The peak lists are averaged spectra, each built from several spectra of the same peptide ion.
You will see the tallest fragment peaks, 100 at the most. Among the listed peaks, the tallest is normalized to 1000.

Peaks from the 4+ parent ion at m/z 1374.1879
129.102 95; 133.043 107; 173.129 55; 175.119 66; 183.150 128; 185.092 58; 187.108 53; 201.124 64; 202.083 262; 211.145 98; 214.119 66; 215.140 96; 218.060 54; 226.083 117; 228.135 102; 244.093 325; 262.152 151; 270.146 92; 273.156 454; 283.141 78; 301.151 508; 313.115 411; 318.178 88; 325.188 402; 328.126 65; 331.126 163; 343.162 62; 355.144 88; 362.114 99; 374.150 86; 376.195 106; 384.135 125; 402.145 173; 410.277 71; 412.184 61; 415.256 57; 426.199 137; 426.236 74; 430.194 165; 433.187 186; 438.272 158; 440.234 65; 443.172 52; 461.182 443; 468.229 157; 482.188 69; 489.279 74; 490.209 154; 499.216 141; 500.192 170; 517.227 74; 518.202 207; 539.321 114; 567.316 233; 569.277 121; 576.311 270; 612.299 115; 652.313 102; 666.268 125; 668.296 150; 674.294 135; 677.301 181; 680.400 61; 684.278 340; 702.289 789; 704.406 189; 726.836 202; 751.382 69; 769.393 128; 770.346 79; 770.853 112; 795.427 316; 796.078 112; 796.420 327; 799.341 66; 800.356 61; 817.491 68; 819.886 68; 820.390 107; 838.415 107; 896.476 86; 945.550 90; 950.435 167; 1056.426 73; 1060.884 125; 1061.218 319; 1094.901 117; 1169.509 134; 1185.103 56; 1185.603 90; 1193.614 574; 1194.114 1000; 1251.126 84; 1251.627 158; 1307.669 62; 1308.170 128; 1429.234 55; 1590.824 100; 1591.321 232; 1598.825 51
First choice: SGGVC(cam)GPSPPC(cam)ITTVSVNESLLTPLNLEIDPNAQC(cam)VKQEEKEQIKSLNSR
Confidence in the match: 90%
Matched intensity: 68%
Bond coverage: 20 of 49
Order taken from the database: S1-G3, P7-S8, P10-C11, T13-T23, P24-E28, P31-E42
Annotated peaks:
133.043  imm. C(cam)
175.119  y1
202.083  b3
214.119  int GGV
262.152  y2
273.156  a4
283.141  b4-H2O
301.151  b4
313.115  int NES-H2O
325.188  int PLN
331.126  int NES
343.162  int VNE
355.144  int PPC(cam)
374.150  int GGVC(cam)
376.195  y3
402.145  int C(cam)GPS
415.256  int ITTV
426.236  int TPLN
430.194  int SVNE
433.187  a5
438.272  int PLNL
443.172  b5-H2O
461.182  b5
468.229  int PPC(cam)I
489.279  y4
490.209  a6
500.192  b6-H2O
518.202  b6
567.316  int PLNLE
569.277  int PPC(cam)IT
576.311  y5
652.313  int PSPPC(cam)I
674.294  a8
680.400  int PLNLEI
684.278  b8-H2O
702.289  b8
704.406  y6
796.078  y20+++
799.341  b9
800.356  b9 isotope
817.491  y7
945.550  y8
1056.426  b11
1060.884  y27+++
1061.218  y27+++ isotope
1169.509  b12
1185.103  y20-NH3++
1185.603  y20-NH3++ isotope
1193.614  y20++
1194.114  y20++ isotope
1251.126  y21++
1251.627  y21++ isotope
1307.669  y22++
1308.170  y22++ isotope
1590.824  y27++
1591.321  y27++ isotope

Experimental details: Sample species: Homo sapiens. Peptide fragmentation: HCD.